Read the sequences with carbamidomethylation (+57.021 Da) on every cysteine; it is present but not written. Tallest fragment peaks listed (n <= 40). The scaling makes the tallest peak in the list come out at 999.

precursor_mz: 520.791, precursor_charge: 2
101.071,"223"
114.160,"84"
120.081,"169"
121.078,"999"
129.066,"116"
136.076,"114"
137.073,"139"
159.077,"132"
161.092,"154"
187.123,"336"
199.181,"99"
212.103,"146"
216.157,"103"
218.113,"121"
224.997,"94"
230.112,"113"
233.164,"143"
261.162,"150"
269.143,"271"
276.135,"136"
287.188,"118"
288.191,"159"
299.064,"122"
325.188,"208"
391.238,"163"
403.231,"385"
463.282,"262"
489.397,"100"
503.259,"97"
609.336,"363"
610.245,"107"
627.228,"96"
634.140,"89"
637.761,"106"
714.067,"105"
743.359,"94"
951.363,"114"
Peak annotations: {"161.092": "y2 +AA", "218.113": "y3 +G", "212.103": "b2 +NP", "325.188": "b3 +L", "609.336": "b7"}
Assignment: NPLVGGAITGAA
Match confidence: 85%
Other contenders: anything else [15%]
Calculated mass: 1039.5662 Da
Bonds covered: 5 of 11
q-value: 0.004
Precursor neutral mass: 1039.567 Da

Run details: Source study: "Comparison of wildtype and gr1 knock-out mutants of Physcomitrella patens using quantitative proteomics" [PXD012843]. The sample derives from Physcomitrium patens. Sample details: material: protonema; treatment: high light; time: 1 h; mixed genotypes: wild type background (plastid roGFP2 sensor line) and gr1 knockout. Protein digestion was performed with trypsin. Fragment spectra were generated by HCD and measured on Q Exactive.